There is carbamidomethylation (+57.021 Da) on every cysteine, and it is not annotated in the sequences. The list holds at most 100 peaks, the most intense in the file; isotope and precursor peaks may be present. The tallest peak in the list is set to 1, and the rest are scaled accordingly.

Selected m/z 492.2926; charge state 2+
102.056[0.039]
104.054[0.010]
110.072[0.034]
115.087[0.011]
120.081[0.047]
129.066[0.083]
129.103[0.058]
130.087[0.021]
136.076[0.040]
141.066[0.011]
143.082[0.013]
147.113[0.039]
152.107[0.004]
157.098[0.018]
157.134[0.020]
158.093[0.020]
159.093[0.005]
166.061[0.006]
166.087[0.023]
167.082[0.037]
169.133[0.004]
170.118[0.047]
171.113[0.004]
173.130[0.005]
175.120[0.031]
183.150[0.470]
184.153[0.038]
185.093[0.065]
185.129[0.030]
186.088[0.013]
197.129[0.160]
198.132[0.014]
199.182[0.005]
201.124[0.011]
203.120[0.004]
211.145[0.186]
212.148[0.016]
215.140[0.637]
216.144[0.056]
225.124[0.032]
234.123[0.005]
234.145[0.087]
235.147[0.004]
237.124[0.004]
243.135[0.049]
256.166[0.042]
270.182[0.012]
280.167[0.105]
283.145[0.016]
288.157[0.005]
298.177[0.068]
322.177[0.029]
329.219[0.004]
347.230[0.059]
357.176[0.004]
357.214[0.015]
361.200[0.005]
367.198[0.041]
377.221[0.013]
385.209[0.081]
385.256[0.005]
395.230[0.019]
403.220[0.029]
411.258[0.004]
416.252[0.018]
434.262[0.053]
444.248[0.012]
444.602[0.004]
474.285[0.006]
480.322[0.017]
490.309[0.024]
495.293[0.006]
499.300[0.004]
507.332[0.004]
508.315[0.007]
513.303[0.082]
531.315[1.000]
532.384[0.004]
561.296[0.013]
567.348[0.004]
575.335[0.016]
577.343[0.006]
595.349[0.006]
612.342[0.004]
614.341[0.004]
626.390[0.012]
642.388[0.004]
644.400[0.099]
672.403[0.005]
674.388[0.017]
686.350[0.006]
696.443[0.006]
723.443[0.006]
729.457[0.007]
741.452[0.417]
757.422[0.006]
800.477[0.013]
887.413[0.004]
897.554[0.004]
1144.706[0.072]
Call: EIPLPSLSK (prob. 99%)
Mods: none; Chemical formula: C45H78N10O14; Mass error: +0.8 ppm; Matched intensity: 78%; Cleavages seen: 7 of 8; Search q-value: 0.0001; Protein: Zinc finger transcription factor Trps1 (TRPS1, Q9UHF7); Position in protein: 995-1003; Residues the ladder does not order: E1-I2
Peak annotations:
mz,ion
147.11,y1
234.15,y2
347.23,y3
434.26,y4
531.32,y5
644.40,y6
741.45,y7
243.14,b2
129.10,y1-H2O
130.09,y1-NH3
329.22,y3-H2O
416.25,y4-H2O
513.30,y5-H2O
626.39,y6-H2O
723.44,y7-H2O
225.12,b2-H2O
322.18,b3-H2O
102.06,a1
215.14,a2
157.10,int. PS-CO
167.08,int. PS-H2O
173.13,int. SL-CO
183.15,int. IP-CO
185.09,int. PS
201.12,int. SL
211.15,int. IP
280.17,int. LPS-H2O
288.16,int. SLS
298.18,int. LPS
385.21,int. PSLS
395.23,int. PLPS
411.26,int. LPSL
508.32,int. PLPSL
595.35,int. PLPSLS
184.15,int. IP-CO isotope
212.15,int. IP isotope
216.14,a2 isotope
235.15,y2 isotope

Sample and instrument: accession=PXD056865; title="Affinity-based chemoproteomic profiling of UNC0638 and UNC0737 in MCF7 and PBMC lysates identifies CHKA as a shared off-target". Derived from Homo sapiens. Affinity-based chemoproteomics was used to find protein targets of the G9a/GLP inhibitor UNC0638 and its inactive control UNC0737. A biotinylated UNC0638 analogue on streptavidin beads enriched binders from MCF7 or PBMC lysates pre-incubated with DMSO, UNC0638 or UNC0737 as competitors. Sample conditions: strain: MCF7; material: whole cell lysate; extract: affinity pull-down on immobilised UNC0965 (biotinylated UNC0638). Enzymatic digestion was performed using trypsin. MS/MS acquired on Q Exactive. Processing: isotope clusters collapsed and converted to charge 1; other peaks left as measured.